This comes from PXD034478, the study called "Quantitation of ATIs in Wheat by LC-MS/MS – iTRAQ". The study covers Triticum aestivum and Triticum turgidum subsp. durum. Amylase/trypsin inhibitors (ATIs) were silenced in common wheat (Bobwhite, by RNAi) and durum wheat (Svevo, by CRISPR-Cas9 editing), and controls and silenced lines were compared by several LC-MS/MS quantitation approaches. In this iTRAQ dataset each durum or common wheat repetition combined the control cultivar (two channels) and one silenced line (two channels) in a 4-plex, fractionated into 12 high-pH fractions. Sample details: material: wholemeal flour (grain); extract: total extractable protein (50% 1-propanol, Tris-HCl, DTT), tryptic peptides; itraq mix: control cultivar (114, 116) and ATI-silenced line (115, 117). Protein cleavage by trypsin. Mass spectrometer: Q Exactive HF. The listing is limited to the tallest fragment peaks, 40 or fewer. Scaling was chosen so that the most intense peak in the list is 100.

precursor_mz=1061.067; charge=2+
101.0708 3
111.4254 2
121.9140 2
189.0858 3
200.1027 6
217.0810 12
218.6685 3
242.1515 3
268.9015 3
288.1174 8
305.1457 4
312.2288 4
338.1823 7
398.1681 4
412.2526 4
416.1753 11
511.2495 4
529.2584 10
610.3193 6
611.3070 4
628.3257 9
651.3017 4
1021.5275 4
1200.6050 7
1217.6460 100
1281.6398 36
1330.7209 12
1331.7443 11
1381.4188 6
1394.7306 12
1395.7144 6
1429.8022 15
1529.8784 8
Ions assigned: 338.1823: y2; 1281.6398: y11; 1394.7306: y12; 217.0810: b2; 288.1174: b3; 416.1753: b4; 529.2584: b5; 628.3257: b6; 651.3017: y5-CH4SO; 1021.5275: y9-CH4SO; 1217.6460: y11-CH4SO; 1330.7209: y12-CH4SO; 1429.8022: y13-CH4SO; 398.1681: b4-H2O; 511.2495: b5-H2O; 610.3193: b6-H2O; 189.0858: a2; 312.2288: int IVV; 412.2526: int AQIV; 101.0708: Imm-Q
First choice: SEAQIVVLPVGTIVTM[+15.9949]EYR - probable, 90%
Formula: C94H157N23O30S
Theoretical neutral mass: 2120.1187 Da
Matched intensity: 80%
Cleavages seen: 8 of 18
Measured neutral mass: 2120.119 Da
Residues whose order the peaks leave open: S1-E2, P9-E17, Y18-R19